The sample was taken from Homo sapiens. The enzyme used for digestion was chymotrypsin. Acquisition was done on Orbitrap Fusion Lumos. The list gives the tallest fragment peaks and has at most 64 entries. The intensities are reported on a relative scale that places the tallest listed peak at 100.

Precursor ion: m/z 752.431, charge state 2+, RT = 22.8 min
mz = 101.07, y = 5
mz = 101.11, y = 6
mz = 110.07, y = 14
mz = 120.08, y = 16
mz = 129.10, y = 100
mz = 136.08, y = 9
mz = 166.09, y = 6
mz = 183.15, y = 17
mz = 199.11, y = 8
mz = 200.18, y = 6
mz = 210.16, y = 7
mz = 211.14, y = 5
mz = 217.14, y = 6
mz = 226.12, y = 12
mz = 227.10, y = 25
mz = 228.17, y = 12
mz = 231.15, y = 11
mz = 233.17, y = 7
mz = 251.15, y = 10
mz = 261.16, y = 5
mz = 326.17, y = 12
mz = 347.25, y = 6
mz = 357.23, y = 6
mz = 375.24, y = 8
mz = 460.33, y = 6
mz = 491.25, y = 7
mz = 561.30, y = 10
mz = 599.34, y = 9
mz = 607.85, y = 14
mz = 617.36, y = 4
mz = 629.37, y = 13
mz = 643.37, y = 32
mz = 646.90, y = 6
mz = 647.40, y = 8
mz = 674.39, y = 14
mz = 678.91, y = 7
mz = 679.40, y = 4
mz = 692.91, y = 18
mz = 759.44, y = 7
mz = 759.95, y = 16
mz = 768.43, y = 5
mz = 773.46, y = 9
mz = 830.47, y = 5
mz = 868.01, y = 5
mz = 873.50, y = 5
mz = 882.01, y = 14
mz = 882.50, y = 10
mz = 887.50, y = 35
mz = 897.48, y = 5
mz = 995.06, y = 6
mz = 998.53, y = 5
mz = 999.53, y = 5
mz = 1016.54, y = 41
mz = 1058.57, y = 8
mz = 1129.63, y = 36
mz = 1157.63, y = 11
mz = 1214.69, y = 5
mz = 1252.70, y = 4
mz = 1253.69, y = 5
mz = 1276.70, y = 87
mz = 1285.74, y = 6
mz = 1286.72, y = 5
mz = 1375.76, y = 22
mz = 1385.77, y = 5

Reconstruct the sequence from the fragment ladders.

For precursor m/z 752.431 and charge 2+: neutral mass 1502.847 Da.

y-ion series, C-terminus onward, starting at 19.018 (water plus a proton):
y? 561.30: +542.28 = residues left unassigned
y? 674.39: +113.09 = L/I
y? 773.46: +99.07 = V
y? 887.50: +114.04 = N
y? 1016.54: +129.04 = E
y? 1129.63: +113.09 = L/I
y? 1276.70: +147.07 = F
y? 1375.76: +99.06 = V
Difference between MH+ and the last y ion: 128.09 = K

b ions, from the N-terminus, starting at a proton (1.007):
b2 228.17: +227.16 = a gap consistent with K + V
b3 375.24: +147.07 = F
b5 617.36: +242.12 = a gap consistent with E + L/I, or K + N, or N + Q
b7 830.47: +213.11 = a gap consistent with G + R, or N + V
b? 1214.69: +384.22 = residues left unassigned
b? 1285.74: +71.05 = A
Delta (MH+ - H2O - last b): 200.10 = a gap consistent with L/I + S, or T + V

Between the cleavages of b 1214.69 and y 561.30, by the precursor mass: 271.13 = a gap consistent with D + R

Sequence with mass gaps: KVFLENVL[271.13 Da]A[200.10 Da]. Each L may be isoleucine.

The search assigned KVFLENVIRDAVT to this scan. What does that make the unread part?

RD weighs 271.128, for the gap of 271.13.
VT weighs 200.116, for the gap of 200.10.
The peptide's calculated mass is 1502.846 Da.

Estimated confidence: secure
Peak annotations: a1 = 101.11, imm(F) = 120.08, a2 = 200.18, b2-H2O = 210.16, b2-NH3 = 211.14, b2 = 228.17, int. FL-CO = 233.17, int. FL = 261.16, a3 = 347.25, b3-H2O = 357.23, b3 = 375.24, y5 = 561.30, b10^2 = 607.85, b5 = 617.36, b11^2 = 643.37, y6 = 674.39, b12^2 = 692.91, y7 = 773.46, b7 = 830.47, y8 = 887.50, y9-H2O = 998.53, y9-H2O+i = 999.53, y9 = 1016.54, y10 = 1129.63, b10 = 1214.69, y11 = 1276.70, b11 = 1285.74, y12 = 1375.76